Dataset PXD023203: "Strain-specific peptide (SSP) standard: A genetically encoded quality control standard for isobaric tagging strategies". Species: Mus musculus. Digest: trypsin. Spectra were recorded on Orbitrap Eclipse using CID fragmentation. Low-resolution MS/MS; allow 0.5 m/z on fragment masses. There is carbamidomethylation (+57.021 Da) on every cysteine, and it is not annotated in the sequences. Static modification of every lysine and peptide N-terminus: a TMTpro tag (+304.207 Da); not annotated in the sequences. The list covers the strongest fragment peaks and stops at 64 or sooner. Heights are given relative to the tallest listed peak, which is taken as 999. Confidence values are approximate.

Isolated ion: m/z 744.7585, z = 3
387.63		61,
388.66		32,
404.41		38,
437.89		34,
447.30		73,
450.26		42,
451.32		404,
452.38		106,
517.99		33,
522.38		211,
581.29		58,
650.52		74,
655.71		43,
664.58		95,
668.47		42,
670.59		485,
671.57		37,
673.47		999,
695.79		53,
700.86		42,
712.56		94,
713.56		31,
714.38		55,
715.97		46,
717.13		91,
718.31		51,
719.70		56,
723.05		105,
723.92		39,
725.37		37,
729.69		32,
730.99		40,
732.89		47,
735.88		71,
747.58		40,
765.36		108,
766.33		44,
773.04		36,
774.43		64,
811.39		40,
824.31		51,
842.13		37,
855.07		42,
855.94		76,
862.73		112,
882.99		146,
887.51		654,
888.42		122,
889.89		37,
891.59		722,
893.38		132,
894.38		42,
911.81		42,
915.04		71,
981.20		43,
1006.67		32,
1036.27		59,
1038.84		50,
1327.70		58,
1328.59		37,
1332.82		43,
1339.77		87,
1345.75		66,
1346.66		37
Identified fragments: y_1 +K at 451.32; y_2 +A at 522.38; y_3 +Q at 650.52; y_4 +D at 765.36; y_5 +Q at 893.38; y_6 +I at 1006.67; y_9 +PQN at 1345.75; y_9^2 at 673.47; y_14^2 at 915.04; b_1 +V at 404.41; b_5 at 774.43; b_6 +L at 887.51; b_10 at 1339.77; b_10^2 at 670.59; b_13^2 +QDQ at 855.94; b_14^2 +A at 891.59; y_9-18 at 1327.70; y_9-18^2 at 664.58; y_1 13C at 452.38; y_4 13C at 766.33; b_6 13C at 888.42; y_5 13C at 894.38; y_9-18 13C at 1328.59; y_9 13C at 1346.66
Putative IDs:
  VNAQGLPQNIQDQAK (0.99)
Modified residues: only the fixed ones
Molecular formula: C84[13C]14H164N24[15N]4O30
Precursor error: +0.8 ppm
Backbone bonds with an ion: 9 of 14
Species: Mus musculus
Peptide ends: one end was not made by the enzyme
Residues whose order the peaks leave open: N2-G5, P7-N9